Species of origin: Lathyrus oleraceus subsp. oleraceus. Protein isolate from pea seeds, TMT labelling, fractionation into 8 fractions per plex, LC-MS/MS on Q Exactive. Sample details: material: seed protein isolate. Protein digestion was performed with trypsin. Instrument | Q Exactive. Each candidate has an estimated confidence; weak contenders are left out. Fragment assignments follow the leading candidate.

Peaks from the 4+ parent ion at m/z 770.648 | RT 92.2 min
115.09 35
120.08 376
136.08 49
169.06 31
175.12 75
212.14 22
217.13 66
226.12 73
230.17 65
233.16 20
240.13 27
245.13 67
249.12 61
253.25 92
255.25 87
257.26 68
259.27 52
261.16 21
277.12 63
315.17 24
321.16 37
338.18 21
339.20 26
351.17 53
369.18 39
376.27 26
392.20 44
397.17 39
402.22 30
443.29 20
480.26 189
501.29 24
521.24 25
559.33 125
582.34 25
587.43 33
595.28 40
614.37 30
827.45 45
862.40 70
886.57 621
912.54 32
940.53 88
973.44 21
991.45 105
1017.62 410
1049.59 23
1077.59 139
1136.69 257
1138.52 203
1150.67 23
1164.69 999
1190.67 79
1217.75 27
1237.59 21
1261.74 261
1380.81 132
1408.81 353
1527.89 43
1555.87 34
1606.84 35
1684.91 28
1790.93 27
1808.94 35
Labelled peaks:
175.12,y1
338.18,y2
480.26,y4
595.28,y5
862.40,y8
991.45,y9
1138.52,y10
1237.59,y11
587.43,b1
886.57,b4
1017.62,b5
1164.69,b6
1261.74,b7
1408.81,b8
1555.87,b9
1684.91,b10
321.16,y2-NH3
392.20,y3-NH3
973.44,y9-H2O
1136.69,a6
1380.81,a8
1527.89,a9
217.13,internal FP-CO
245.13,internal FP
249.12,internal FE-CO
277.12,internal FE
397.17,internal EN[-17.0265]GI
521.24,internal PFFE
120.08,imm(F)
136.08,imm(Y)
230.17,intact tag
Potential peptides:
1. [+229.1629]-K[+229.1629]IADMFPFFEGTVFEN[-17.0265]GIDAAYR: fair, 70%
2. anything else: speculative, 30%
Precursor neutral mass: 3078.563 Da